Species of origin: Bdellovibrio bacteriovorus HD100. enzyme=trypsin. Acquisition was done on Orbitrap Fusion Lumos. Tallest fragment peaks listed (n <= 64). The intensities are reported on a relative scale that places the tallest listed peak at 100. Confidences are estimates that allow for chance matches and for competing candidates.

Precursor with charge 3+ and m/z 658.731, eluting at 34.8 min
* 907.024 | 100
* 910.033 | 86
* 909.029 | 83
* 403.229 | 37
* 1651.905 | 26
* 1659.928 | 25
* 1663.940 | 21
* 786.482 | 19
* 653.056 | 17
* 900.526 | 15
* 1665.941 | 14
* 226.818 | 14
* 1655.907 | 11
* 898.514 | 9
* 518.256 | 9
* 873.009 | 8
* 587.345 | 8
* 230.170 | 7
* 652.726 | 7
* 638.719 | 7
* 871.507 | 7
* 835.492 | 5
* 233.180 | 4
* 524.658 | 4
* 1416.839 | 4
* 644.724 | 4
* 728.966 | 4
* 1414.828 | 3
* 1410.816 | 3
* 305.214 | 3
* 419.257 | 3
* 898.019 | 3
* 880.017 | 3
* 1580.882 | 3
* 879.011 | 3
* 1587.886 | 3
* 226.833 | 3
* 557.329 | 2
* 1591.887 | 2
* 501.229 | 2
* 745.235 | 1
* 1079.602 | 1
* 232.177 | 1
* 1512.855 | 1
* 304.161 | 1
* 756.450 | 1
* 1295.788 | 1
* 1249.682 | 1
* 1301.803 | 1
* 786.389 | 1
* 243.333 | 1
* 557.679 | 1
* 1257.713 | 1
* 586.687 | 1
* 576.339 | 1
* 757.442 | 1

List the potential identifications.
[+304.2071]-GTK[+304.2071]K[+304.2071]EDVER
Confidence: confident
Competing matches: none

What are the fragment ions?
304.161 = y2, 305.214 = tag ion, 403.229 = y3, 501.229 = y4-17, 518.256 = y4, 652.726 = precursor-18^3, 653.056 = precursor-17^3, 728.966 = b5^2, 756.450 = y7^2, 786.482 = b6^2, 900.526 = b8^2, 1079.602 = y6

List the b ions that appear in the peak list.
b5, b6 and b8.

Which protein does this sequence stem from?
Elongation factor Tu (tuf, Q6MJ00), residues 283 to 291.